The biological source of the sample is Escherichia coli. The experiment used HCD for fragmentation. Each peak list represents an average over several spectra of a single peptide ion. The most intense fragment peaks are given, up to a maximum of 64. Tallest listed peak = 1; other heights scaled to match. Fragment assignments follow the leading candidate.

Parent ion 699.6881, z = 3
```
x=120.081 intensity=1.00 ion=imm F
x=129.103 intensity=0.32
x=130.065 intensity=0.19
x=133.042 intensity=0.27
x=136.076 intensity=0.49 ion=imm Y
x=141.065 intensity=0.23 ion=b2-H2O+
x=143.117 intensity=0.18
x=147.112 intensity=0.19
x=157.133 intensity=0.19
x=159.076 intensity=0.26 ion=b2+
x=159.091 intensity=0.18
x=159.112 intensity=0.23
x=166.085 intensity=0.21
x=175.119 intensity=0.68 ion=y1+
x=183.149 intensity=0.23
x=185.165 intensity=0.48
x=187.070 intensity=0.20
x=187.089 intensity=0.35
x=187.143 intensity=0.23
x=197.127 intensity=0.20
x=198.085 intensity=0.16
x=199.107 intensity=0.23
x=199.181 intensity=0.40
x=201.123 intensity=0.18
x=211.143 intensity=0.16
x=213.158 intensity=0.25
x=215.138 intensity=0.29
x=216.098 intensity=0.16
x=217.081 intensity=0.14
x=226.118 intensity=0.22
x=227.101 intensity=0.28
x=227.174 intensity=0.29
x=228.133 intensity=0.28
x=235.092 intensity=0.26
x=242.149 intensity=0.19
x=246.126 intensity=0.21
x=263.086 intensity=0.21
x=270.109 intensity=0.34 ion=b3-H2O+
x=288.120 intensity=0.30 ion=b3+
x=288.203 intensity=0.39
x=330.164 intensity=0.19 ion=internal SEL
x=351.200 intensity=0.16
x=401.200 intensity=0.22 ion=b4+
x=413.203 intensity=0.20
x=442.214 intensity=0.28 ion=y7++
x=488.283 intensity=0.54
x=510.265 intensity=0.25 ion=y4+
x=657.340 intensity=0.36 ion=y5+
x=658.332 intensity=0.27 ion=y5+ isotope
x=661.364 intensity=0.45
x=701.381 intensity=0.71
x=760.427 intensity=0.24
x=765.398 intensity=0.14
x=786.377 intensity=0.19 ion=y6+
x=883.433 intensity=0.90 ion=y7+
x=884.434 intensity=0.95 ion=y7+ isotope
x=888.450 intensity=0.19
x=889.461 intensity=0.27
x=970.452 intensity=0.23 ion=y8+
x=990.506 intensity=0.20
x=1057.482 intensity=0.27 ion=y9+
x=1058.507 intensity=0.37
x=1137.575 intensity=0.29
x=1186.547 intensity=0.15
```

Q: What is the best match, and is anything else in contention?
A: ASELLGEIVQSSPEFTYAR [99%]

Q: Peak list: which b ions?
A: b2, b3 and b4.

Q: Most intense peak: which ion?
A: The ion imm F accounts for m/z 120.081: the immonium ion of phenylalanine.

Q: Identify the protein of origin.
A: Transcriptional activator CadC (cadC, P23890), residues 358 to 376.